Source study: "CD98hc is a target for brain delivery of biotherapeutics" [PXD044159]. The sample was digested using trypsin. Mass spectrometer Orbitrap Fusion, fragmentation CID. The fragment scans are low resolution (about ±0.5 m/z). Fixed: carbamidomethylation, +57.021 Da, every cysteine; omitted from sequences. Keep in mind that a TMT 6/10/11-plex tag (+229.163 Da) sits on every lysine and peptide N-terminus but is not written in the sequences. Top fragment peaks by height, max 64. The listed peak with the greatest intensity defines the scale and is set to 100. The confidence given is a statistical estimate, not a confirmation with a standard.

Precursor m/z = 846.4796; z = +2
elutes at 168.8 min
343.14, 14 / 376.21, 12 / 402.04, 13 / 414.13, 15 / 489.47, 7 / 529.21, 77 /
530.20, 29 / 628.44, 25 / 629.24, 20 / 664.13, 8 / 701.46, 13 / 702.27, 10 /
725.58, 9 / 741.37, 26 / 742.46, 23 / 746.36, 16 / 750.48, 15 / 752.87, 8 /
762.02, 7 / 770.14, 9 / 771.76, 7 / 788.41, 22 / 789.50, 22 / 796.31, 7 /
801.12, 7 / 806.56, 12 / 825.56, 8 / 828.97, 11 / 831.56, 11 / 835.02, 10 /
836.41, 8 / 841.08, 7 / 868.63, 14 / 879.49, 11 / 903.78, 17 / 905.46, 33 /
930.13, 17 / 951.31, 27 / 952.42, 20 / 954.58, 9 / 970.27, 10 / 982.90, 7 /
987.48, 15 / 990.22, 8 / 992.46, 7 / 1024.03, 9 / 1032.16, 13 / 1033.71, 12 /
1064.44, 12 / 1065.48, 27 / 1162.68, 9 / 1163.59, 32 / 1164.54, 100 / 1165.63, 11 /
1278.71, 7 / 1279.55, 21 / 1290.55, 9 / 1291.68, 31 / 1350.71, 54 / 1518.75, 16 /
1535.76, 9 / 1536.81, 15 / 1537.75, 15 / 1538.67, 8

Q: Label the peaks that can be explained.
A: b3 at 529.21; y10 at 1163.59; b3 13C at 530.20; y8 at 951.31; b5 at 741.37; b4 at 628.44; y7 at 788.41; y8 13C at 952.42; b2 at 414.13; b1 at 343.14; y6 at 701.46; y3 at 402.04; y9 at 1064.44; b10 at 1290.55; y11 at 1278.71

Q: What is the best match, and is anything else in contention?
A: LADVLYSGLENIR 99%

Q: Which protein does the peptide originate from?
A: Laminin subunit alpha-1 (LAMA1, P25391), residues 1881 to 1893.

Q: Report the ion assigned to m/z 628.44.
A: The ion at m/z 628.44 is b4, corresponding to the first 4 residues (LADV), charge 1+.

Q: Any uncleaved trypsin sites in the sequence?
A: None present.

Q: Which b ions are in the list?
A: b1, b2, b3, b4, b5 and b10.